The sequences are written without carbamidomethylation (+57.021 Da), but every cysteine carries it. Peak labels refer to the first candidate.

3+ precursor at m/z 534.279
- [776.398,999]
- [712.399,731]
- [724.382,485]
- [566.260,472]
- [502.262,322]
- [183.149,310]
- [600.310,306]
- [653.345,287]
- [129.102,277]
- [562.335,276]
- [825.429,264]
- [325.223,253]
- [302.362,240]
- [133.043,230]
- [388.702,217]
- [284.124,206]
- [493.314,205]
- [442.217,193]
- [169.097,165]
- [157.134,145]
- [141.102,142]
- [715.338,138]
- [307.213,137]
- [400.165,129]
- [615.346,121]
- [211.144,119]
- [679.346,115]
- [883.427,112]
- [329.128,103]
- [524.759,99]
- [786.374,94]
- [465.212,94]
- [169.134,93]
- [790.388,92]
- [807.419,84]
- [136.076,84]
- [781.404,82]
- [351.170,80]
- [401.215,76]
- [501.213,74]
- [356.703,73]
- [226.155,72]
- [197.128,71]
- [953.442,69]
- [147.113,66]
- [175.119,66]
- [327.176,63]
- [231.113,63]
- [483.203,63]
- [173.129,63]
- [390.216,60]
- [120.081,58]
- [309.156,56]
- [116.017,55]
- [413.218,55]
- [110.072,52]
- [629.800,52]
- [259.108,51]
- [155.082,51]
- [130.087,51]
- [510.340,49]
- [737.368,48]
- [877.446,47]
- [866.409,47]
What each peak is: 147.113 y1 | 351.170 y3 | 465.212 y4 | 566.260 y5 | 679.346 y6 | 776.398 y7 | 388.702 y7 2+ | 877.446 y8 | 226.155 b2 | 325.223 b3 | 493.314 b5 | 653.345 b6 | 327.176 b6 2+ | 724.382 b7 | 825.429 b8 | 413.218 b8 2+ | 129.102 y1-H2O | 130.087 y1-NH3 | 401.215 y4-CH4SO | 502.262 y5-CH4SO | 615.346 y6-CH4SO | 712.399 y7-CH4SO | 356.703 y7-CH4SO 2+ | 629.800 y12-H2O 2+ | 307.213 b3-H2O | 807.419 b8-H2O | 141.102 int PA-CO | 169.097 int PA | 169.134 int PV-CO | 183.149 int PI-CO | 197.128 int PV | 211.144 int PI | 329.128 int PAC | 400.165 int PACA | 501.213 int PACAT | 133.043 imm C(cam)
Candidate: KPVPACATPITNGM(+15.99)K [very strong, 99%]
Modified residues: oxidation on M14
Formula: C68H117N19O21S2
Theoretical neutral mass: 1599.8113 Da
Cleavages seen: 11 of 14
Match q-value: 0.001
Measured neutral mass: 1599.815 Da
Order not shown by the fragments: K1-P2, P4-A5, G13-M14

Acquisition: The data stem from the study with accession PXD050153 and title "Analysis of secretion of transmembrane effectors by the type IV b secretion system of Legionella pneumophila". This sample is of Legionella pneumophila origin. The study asks how transmembrane-domain effectors of Legionella pneumophila are secreted by the type IVb (Dot/Icm) secretion system. Bacterial crude membranes were separated on a sucrose density gradient into 12 fractions, and fractions were analysed by in-gel digestion and LC-MS/MS to profile effector localisation. Some inner membrane samples were urea-extracted before analysis. The enzyme used for digestion was trypsin. Acquired on Q Exactive with HCD.